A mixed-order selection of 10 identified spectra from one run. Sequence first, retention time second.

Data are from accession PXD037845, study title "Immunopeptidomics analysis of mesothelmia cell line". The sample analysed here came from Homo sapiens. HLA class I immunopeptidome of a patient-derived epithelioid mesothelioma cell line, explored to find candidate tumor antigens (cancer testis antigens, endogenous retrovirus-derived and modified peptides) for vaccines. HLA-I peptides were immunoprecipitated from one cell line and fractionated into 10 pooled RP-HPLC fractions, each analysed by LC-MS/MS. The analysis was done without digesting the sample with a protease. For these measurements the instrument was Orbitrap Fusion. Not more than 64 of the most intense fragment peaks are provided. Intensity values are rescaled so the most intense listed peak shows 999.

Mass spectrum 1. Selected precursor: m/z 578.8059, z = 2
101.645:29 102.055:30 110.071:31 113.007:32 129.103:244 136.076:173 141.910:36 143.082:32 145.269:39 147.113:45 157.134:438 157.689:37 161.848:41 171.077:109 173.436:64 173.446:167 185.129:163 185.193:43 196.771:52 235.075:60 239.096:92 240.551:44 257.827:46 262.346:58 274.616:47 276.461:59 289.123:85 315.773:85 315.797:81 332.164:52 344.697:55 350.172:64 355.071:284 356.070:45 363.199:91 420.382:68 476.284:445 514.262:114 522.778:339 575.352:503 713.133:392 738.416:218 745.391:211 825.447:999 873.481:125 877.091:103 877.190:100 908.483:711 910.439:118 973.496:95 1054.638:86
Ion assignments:
363.199 → y3 +TSR
476.284 → y4 +L
575.352 → y5 +V
738.416 → y6 +Y
825.447 → y7 +S
185.129 → b2 +AI
332.164 → b3 +M[+15.9949]
908.483 → y8-64
157.134 → a2
235.075 → int. M[+15.9949]S
350.172 → int. SYV
136.076 → imm(Y)
Leading candidate: AIM[+15.9949]SYVLTSR
P(correct): 0.99
Retention time: 42.6 min

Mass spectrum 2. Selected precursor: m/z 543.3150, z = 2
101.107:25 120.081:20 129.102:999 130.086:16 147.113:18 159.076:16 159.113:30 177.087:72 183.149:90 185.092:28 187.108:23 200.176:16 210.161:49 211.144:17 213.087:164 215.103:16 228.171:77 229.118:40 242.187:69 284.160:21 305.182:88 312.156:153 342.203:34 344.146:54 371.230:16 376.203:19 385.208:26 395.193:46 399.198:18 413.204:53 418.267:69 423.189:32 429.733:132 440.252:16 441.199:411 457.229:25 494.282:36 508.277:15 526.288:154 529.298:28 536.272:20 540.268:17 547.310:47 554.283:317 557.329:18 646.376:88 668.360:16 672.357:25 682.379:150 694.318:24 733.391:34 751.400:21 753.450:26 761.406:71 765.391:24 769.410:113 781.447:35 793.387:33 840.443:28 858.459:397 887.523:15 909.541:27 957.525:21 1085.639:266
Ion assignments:
177.087 → y2 +SA
305.182 → y3 +K
418.267 → y4 +L
547.310 → y5 +E
646.376 → y6 +V
761.406 → y7 +D
858.459 → y8 +P
429.733 → y8^2
957.525 → y9 +V
228.171 → b2 +KV
440.252 → b4 +PD
668.360 → b6 +VE
781.447 → b7 +L
909.541 → b8 +K
159.076 → y2-18
529.298 → y5-18
840.443 → y8-18
210.161 → b2-18
211.144 → b2-17
101.107 → a1
200.176 → a2
753.450 → a7
312.156 → int. VPD
342.203 → int. VEL
344.146 → int. DVE
371.230 → int. ELK
441.199 → int. PDVE
457.229 → int. DVEL
554.283 → int. PDVEL
682.379 → int. PDVELK
Leading candidate: KVPDVELKSA
P(correct): 0.99
Retention time: 34.2 min

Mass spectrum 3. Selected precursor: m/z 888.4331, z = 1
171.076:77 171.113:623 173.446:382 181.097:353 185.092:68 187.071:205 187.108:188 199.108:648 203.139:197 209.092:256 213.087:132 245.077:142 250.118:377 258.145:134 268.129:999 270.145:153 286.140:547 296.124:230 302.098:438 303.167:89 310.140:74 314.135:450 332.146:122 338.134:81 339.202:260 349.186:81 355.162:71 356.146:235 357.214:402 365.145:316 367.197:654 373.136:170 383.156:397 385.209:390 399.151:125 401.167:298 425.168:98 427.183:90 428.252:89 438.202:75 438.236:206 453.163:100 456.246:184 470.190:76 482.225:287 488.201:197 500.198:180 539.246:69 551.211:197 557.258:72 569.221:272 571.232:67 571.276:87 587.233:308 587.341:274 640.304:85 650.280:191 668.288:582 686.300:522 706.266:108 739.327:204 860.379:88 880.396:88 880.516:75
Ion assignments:
203.139 → y2 +AI
587.341 → y6
187.071 → b2 +GE
302.098 → b3 +D
399.151 → b4 +P
500.198 → b5 +T
587.233 → b6 +S
686.300 → b7 +V
569.221 → b6-18
668.288 → b7-18
739.327 → b8-18
258.145 → int. SVA
268.129 → int. PTS-18
286.140 → int. PTS
296.124 → int. DPT-18
314.135 → int. DPT
385.209 → int. PTSV
401.167 → int. DPTS
456.246 → int. PTSVA
Leading candidate: GEDPTSVAI
P(correct): 0.99
Retention time: 54.6 min

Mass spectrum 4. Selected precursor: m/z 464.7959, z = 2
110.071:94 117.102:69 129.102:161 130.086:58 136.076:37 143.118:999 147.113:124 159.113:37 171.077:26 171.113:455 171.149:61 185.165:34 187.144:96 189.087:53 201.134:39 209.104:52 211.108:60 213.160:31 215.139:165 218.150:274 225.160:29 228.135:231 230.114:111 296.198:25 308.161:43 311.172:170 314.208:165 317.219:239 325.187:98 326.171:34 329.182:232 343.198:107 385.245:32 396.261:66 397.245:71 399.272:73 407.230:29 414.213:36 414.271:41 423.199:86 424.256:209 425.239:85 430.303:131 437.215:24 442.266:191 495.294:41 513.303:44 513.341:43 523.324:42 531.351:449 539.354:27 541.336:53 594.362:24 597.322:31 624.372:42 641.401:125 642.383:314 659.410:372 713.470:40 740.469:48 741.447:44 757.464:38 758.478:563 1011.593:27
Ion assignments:
147.113 → y1 +K
218.150 → y2 +A
317.219 → y3 +V
430.303 → y4 +L
531.351 → y5 +T
659.410 → y6 +Q
758.478 → y7 +V
171.113 → b2 +AV
129.102 → y1-18
130.086 → y1-17
513.341 → y5-18
641.401 → y6-18
642.383 → y6-17
740.469 → y7-18
741.447 → y7-17
594.362 → b6-18
143.118 → a2
185.165 → int. LV-28
187.144 → int. TL-28
213.160 → int. LV
215.139 → int. TL
228.135 → int. VQ
230.114 → int. QT
296.198 → int. TLV-18
311.172 → int. VQT-18
314.208 → int. TLV
325.187 → int. QTL-18
329.182 → int. VQT
343.198 → int. QTL
385.245 → int. TLVA
442.266 → int. VQTL
Leading candidate: AVVQTLVAK
P(correct): 0.99
Retention time: 34.0 min

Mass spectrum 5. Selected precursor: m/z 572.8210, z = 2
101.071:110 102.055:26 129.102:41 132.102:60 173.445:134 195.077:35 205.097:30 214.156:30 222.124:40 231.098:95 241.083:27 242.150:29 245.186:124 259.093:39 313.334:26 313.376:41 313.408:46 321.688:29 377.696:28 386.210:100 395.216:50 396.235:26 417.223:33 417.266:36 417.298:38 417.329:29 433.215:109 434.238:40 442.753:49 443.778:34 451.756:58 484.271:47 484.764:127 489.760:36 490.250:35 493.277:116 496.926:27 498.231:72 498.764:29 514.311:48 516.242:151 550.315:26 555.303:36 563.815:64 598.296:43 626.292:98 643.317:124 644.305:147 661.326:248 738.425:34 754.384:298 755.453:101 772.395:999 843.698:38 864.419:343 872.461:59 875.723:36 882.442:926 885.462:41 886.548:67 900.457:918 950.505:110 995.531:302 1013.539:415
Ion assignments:
132.102 → y1 +L
245.186 → y2 +L
886.548 → y7
443.778 → y7^2
259.093 → b2 +EE
516.242 → b4 +TR
644.305 → b5 +Q
772.395 → b6 +K
900.457 → b7 +Q
1013.539 → b8 +L
241.083 → b2-18
498.231 → b4-18
626.292 → b5-18
754.384 → b6-18
377.696 → b6-18^2
882.442 → b7-18
995.531 → b8-18
498.764 → b8-17^2
102.055 → a1
231.098 → a2
872.461 → a7
563.815 → precursor-18^2
214.156 → int. QL-28
242.150 → int. QL
514.311 → int. TRQK
101.071 → imm(Q)
Leading candidate: EETRQKQLL
P(correct): 0.99
Retention time: 24.2 min

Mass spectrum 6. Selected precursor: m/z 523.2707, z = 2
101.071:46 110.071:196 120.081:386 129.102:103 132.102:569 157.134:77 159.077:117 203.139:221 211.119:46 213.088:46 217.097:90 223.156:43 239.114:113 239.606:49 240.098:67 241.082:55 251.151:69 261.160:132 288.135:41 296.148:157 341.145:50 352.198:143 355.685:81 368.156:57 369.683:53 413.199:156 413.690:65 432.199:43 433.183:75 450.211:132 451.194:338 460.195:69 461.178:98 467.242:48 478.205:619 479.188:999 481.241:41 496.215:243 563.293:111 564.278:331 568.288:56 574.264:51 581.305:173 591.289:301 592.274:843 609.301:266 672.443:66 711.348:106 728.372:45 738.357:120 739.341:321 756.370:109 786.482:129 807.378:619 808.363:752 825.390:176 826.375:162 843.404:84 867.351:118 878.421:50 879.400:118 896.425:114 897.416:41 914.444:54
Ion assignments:
132.102 → y1 +I
203.139 → y2 +A
496.215 → b4
609.301 → b5 +L
756.370 → b6 +F
843.404 → b7 +S
914.444 → b8 +A
240.098 → b2-18
241.082 → b2-17
341.145 → b3-18
478.205 → b4-18
479.188 → b4-17
239.606 → b4-18^2
591.289 → b5-18
592.274 → b5-17
296.148 → b5-18^2
738.357 → b6-18
739.341 → b6-17
369.683 → b6-18^2
825.390 → b7-18
826.375 → b7-17
413.199 → b7-18^2
413.690 → b7-17^2
896.425 → b8-18
897.416 → b8-17
101.071 → a1
581.305 → a5
728.372 → a6
159.077 → int. SA
211.119 → int. TH-28
223.156 → int. HL-28
239.114 → int. TH
251.151 → int. HL
261.160 → int. LF
352.198 → int. THL
368.156 → int. ETH
481.241 → int. ETHL
110.071 → imm(H)
120.081 → imm(F)
Leading candidate: QETHLFSAI
P(correct): 0.99
Retention time: 56.4 min

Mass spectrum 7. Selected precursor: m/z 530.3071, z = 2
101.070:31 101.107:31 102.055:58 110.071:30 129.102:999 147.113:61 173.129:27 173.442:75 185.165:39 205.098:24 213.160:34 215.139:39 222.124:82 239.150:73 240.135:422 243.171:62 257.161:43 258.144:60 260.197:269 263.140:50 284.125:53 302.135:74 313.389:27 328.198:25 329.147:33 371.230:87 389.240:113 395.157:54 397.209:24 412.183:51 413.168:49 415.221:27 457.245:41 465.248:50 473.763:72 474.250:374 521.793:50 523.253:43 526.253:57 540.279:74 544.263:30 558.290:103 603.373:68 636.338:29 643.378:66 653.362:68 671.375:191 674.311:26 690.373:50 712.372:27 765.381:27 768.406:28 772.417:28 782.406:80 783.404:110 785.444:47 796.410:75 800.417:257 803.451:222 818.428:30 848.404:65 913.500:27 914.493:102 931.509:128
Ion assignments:
260.197 → y2 +KL
389.240 → y3 +E
603.373 → y5 +TI
803.451 → y7 +AE
931.509 → y8 +Q
257.161 → b2 +KQ
328.198 → b3 +A
457.245 → b4 +E
558.290 → b5 +T
671.375 → b6 +I
800.417 → b7 +E
243.171 → y2-17
371.230 → y3-18
785.444 → y7-18
913.500 → y8-18
914.493 → y8-17
239.150 → b2-18
240.135 → b2-17
540.279 → b5-18
653.362 → b6-18
782.406 → b7-18
101.107 → a1
643.378 → a6
772.417 → a7
521.793 → precursor-17^2
215.139 → int. TI
258.144 → int. EK
284.125 → int. AET-18
302.135 → int. AET
329.147 → int. QAE
415.221 → int. AETI
101.070 → imm(Q)
102.055 → imm(E)
Leading candidate: KQAETIEKL
P(correct): 0.99
Retention time: 26.1 min

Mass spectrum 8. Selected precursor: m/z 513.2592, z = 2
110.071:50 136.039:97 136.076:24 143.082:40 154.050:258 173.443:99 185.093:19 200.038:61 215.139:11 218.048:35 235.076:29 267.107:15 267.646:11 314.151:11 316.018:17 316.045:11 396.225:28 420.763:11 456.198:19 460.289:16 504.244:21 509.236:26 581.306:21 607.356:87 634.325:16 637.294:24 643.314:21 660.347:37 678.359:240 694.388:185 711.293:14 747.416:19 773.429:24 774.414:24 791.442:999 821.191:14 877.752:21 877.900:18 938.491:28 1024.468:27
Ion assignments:
460.289 → y4
607.356 → y5 +F
694.388 → y6 +S
791.442 → y7 +P
396.225 → y7^2
235.076 → b2 +SM[+15.9949]
773.429 → y7-18
774.414 → y7-17
185.093 → int. PS
504.244 → int. PSFTA
660.347 → int. PSFTAR
Leading candidate: SM[+15.9949]PSFTARL
P(correct): 0.99
Retention time: 44.8 min

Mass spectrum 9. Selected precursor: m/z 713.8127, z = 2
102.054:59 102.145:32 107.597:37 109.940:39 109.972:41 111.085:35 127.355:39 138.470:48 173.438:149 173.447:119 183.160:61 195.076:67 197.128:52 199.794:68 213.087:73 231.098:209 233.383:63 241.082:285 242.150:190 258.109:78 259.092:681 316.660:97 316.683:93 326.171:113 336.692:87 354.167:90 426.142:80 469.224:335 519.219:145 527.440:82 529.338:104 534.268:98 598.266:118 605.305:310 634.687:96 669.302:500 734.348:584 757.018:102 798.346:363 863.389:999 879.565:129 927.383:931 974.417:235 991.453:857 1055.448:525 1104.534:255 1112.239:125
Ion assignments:
469.224 → y3 +RM[+15.9949]F
598.266 → y4 +E
669.302 → y5 +A
798.346 → y6 +E
927.383 → y7 +E
1055.448 → y8 +Q
259.092 → b2 +EE
534.268 → y4-64
605.305 → y5-64
734.348 → y6-64
863.389 → y7-64
991.453 → y8-64
519.219 → y8-18^2
1104.534 → y9-64
241.082 → b2-18
354.167 → b3-18
102.054 → a1
231.098 → a2
242.150 → int. IQ
258.109 → int. QE
Leading candidate: EEIQEEAERM[+15.9949]F
P(correct): 0.99
Retention time: 49.3 min

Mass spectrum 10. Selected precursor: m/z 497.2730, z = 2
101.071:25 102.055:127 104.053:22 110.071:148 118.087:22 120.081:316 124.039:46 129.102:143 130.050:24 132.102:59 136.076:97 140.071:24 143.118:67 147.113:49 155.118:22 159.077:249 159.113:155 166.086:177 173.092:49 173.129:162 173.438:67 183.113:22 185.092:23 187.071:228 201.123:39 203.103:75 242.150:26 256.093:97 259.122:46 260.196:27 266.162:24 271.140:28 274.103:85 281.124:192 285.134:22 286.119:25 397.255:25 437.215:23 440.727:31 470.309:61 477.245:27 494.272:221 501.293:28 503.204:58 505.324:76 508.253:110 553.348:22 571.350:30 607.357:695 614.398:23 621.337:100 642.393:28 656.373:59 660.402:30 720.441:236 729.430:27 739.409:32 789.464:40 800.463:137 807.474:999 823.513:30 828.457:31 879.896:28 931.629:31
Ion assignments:
166.086 → y1 +F
494.272 → y4 +RTA
607.357 → y5 +I
720.441 → y6 +L
807.474 → y7 +S
187.071 → b2 +GE
274.103 → b3 +S
656.373 → b6 +LIR
828.457 → b8 +TA
477.245 → y4-17
789.464 → y7-18
256.093 → b3-18
739.409 → b7-18
159.077 → a2
800.463 → a8
173.092 → int. TA
173.129 → int. SL-28
183.113 → int. SL-18
201.123 → int. SL
470.309 → int. SLIR
102.055 → imm(E)
120.081 → imm(F)
Leading candidate: GESLIRTAF
P(correct): 0.99
Retention time: 55.8 min